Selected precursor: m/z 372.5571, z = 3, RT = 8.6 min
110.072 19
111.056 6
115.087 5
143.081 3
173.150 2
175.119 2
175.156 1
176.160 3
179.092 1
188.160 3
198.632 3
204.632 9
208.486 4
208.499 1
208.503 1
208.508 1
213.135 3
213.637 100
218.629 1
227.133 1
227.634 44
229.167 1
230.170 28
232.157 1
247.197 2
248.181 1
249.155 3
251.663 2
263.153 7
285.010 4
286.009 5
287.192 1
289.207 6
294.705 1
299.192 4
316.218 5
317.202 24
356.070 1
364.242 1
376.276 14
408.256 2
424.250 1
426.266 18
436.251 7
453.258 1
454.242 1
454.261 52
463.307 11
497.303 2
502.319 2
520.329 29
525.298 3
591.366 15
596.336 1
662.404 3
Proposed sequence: [TMT6plex]-SHAAGSK[TMT6plex] (confident, 99%)
Chemical formula: C42[13C]8H84N12[15N]2O14 | Intensity explained: 63% | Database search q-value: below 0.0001 | From protein: Immortalization up-regulated protein (IMUP, Q9GZP8) | Organism: Homo sapiens | Precursor neutral mass: 1114.649 Da | Stretches of unproven order: none
Fragment assignments: 110.072 [immonium H], 115.087 [internal-AA-CO], 143.081 [internal-AA], 218.629 [b2-H2O++], 227.634 [b2++], 230.170 [whole tag], 232.157 [y2++], 251.663 [y3-H2O++], 263.153 [b3++], 289.207 [a1+], 317.202 [b1+], 376.276 [y1+], 426.266 [a2+], 436.251 [b2-H2O+], 454.261 [b2+], 463.307 [y2+], 497.303 [a3+], 502.319 [y3-H2O+], 520.329 [y3+], 525.298 [b3+], 591.366 [y4+], 596.336 [b4+], 662.404 [y5+]

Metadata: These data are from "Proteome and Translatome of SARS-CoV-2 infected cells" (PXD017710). Material from Homo sapiens was analysed. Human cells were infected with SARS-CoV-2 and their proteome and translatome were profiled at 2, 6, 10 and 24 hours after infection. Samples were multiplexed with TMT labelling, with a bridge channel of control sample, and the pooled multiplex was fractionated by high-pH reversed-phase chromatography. Protein digestion was performed with trypsin. Acquisition details: instrument Q Exactive HF, fragmentation HCD.